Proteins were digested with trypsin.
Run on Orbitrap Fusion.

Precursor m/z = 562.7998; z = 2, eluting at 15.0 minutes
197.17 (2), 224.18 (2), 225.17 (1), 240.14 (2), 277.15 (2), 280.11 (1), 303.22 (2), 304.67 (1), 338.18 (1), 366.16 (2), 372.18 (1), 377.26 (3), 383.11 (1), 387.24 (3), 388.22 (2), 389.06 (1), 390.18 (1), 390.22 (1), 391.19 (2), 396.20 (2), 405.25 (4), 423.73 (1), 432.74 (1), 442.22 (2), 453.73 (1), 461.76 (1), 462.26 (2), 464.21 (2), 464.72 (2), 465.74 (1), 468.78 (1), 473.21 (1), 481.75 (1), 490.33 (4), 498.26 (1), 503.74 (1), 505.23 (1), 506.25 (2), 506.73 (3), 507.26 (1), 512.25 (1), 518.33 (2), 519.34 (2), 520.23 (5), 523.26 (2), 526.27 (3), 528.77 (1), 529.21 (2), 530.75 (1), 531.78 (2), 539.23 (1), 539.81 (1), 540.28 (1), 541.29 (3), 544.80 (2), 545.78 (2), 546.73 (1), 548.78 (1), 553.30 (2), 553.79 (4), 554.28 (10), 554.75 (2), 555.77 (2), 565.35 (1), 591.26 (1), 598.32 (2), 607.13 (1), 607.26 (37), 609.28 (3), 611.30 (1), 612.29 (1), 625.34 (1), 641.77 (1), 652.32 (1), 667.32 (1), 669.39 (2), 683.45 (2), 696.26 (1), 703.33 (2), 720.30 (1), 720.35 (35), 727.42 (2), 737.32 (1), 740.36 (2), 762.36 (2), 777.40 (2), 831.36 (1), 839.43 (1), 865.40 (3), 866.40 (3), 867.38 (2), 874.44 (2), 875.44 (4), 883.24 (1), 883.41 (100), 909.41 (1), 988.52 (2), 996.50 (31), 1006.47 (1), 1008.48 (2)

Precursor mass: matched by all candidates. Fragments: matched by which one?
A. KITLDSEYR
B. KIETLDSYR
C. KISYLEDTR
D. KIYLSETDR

Option D: KIYLSETDR.

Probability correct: 0.99
Fragment annotation:
mz,ion
883.41,y7
607.26,y5
720.35,y6
996.50,y8
554.28,parent-NH3^2
520.23,y4
405.25,b3
490.33,a4
553.79,parent-H2O^2
387.24,b3-H2O
866.40,y7-NH3
865.40,y7-H2O
391.19,y3
518.33,b4
224.18,b2-H2O
277.15,int. IY
388.22,b3-NH3